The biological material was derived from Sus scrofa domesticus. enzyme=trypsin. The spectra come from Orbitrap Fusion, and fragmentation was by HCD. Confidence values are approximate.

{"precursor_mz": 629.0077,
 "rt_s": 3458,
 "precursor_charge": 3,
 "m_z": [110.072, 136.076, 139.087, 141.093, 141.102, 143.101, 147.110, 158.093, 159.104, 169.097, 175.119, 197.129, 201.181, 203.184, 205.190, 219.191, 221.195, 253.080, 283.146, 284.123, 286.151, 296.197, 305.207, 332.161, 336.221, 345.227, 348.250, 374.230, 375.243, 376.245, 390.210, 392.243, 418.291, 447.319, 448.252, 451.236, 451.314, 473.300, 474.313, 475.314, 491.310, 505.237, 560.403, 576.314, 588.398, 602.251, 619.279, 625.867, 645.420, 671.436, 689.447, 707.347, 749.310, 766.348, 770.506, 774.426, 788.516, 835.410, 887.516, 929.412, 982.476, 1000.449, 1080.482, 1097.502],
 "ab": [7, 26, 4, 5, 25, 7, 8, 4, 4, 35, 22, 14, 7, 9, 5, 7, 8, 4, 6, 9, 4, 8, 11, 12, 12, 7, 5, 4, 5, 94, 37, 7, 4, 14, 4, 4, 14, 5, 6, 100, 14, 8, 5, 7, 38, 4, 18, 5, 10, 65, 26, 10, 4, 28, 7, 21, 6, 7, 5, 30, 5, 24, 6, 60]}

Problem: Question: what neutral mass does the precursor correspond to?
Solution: With 1.00728 as the proton mass, (m/z − 1.00728) × 3 = 1884.001 Da.

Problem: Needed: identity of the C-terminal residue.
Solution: Residue: arginine (R).

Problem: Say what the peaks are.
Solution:
* 475.314 = b2
* 671.436 = b4-H2O
* 1097.502 = y9
* 588.398 = b3
* 390.210 = y3
* 169.097 = internal PA
* 929.412 = y7
* 766.348 = y6
* 689.447 = b4
* 136.076 = immonium Y
* 141.102 = internal PA-CO
* 1000.449 = y8
* 175.119 = y1
* 619.279 = y5
* 197.129 = internal VP
* 447.319 = a2
* 332.161 = internal PAY
* 505.237 = y4
* 770.506 = b5-H2O
* 1080.482 = y9-NH3
* 788.516 = b5
* 560.403 = a3
* 602.251 = y5-NH3
* 286.151 = y2-NH3
* 158.093 = y1-NH3

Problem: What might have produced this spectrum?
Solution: [+304.2054]-AVITVPAYFNDSQR
Chance of being right: 99%

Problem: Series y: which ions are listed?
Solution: y1, y3, y4, y5, y6, y7, y8 and y9.